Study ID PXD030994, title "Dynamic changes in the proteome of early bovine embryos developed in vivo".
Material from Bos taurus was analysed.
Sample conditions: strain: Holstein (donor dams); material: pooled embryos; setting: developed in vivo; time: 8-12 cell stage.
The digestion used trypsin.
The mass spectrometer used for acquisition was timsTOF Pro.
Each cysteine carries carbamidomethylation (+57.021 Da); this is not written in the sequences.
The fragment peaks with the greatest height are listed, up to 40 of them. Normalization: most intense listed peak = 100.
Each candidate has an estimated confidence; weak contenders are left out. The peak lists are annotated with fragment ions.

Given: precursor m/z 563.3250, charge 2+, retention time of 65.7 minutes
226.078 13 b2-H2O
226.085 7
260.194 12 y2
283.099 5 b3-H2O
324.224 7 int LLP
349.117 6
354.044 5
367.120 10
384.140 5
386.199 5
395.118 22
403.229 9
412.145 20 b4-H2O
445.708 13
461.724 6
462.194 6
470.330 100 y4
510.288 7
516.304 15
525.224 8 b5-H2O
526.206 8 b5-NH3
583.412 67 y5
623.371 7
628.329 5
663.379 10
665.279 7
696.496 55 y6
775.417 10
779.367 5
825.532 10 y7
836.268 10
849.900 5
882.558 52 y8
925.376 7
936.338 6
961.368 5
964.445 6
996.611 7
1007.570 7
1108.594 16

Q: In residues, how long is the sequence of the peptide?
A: Number of residues: 10.

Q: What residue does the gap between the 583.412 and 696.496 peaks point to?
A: The residue mass of leucine or isoleucine (L/I) is 113.084, which matches the gap of 113.084.

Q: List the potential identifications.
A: ENGELLPILK (prob. 0.99)

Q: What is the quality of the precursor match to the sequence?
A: Taking 563.3293 as the calculated m/z, the error equals -7.7 ppm.